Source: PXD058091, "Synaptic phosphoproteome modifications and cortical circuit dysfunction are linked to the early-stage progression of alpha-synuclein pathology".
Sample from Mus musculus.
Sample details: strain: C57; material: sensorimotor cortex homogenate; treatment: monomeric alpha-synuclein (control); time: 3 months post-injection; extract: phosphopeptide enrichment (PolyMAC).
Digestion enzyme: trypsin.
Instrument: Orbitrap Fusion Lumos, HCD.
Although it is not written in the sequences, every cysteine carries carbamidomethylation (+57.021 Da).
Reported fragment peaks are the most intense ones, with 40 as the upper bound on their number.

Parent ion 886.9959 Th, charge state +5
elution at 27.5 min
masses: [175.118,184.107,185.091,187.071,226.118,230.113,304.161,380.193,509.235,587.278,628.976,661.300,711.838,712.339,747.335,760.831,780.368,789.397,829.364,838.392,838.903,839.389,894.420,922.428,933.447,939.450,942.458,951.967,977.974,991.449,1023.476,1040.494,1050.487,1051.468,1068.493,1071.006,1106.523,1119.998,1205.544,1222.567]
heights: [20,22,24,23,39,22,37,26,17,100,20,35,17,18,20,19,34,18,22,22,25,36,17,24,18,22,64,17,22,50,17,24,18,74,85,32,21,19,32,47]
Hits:
1. QTPERPTEEPGPQEEEGETAGEAPQVHHAATERTS[+79.9663]PGEER, probability 0.75
2. QTPERPTEEPGPQEEEGETAGEAPQVHHAATERT[+79.9663]SPGEER, probability 0.10
3. QTPERPTEEPGPQEEEGETAGEAPQVHHAAT[+79.9663]ERTSPGEER, probability 0.05
The doubt is over which residue is modified.
Species: Mus musculus; Observed mass: 4429.943 Da
Marked peaks, taking the likeliest candidate: 175.118 -> y1 | 304.161 -> y2 | 587.278 -> y5 | 760.831 -> y13^2 | 829.364 -> y14^2 | 991.449 -> y17^2 | 661.300 -> y17^3 | 1119.998 -> y20^2 | 230.113 -> b2 | 939.450 -> b8 | 1068.493 -> b9 | 1222.567 -> b11 | 711.838 -> y13-H3PO4^2 | 942.458 -> y17-H3PO4^2 | 977.974 -> y18-H3PO4^2 | 1071.006 -> y20-H3PO4^2 | 1106.523 -> y21-H3PO4^2 | 922.428 -> b8-NH3 | 1050.487 -> b9-H2O | 1051.468 -> b9-NH3 | 1205.544 -> b11-NH3 | 1040.494 -> a9 | 187.071 -> int. EG | 226.118 -> int. PQ | 380.193 -> int. PGPQ | 509.235 -> int. PGPQE | 712.339 -> y13-H3PO4^2 isotope